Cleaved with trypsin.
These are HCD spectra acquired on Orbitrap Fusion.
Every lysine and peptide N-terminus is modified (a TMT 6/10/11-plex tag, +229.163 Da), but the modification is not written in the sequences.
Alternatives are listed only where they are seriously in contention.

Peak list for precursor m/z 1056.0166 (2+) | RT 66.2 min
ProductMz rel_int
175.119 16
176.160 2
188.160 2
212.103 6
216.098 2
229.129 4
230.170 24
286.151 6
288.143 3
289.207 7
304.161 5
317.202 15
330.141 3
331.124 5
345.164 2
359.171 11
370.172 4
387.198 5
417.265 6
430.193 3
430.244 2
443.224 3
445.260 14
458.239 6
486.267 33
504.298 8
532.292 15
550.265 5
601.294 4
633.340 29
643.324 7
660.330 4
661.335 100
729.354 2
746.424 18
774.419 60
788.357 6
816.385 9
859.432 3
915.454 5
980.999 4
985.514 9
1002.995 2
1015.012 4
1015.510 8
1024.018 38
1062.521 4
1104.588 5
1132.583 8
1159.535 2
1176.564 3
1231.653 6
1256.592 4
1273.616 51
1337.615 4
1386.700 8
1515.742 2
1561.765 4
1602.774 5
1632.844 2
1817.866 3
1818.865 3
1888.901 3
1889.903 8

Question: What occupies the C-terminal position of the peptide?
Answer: R (arginine).

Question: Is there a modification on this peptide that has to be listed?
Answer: Yes. Mods: oxidation on M14.

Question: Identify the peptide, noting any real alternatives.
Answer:
1. SQSEIPNFVSQDVM[Oxidation]ER | 99%

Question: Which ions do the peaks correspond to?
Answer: y1 +R at 175.119, y2 +E at 304.161, y4 +VM[Oxidation] at 550.265, y11 at 1337.615, b1 +S at 317.202, b2 +Q at 445.260, b3 +S at 532.292, b4 +E at 661.335, b5 +I at 774.419, b7 +PN at 985.514, b8 +F at 1132.583, b9 +V at 1231.653, b12 +SQD at 1561.765, y2-H2O at 286.151, y3-CH4SO at 387.198, y4-CH4SO at 486.267, y5-CH4SO at 601.294, y6-CH4SO at 729.354, y7-CH4SO at 816.385, y8-CH4SO at 915.454, y9-CH4SO at 1062.521, y10-CH4SO at 1176.564, y11-CH4SO at 1273.616, y12-CH4SO at 1386.700, y13-CH4SO at 1515.742, y14-CH4SO at 1602.774, b4-H2O at 643.324, a1 at 289.207, a2 at 417.265, a3 at 504.298, a4 at 633.340, a5 at 746.424, a8 at 1104.588, prec-CH4SO 2+ at 1024.018, int. PN at 212.103, int. QS at 216.098, int. SQD at 331.124, int. PNF at 359.171, int. VSQD at 430.193, int. PNFV at 458.239, cleaved tag at 230.170

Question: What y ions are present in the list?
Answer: y1, y2, y4 and y11.

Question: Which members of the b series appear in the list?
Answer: b1, b2, b3, b4, b5, b7, b8, b9 and b12.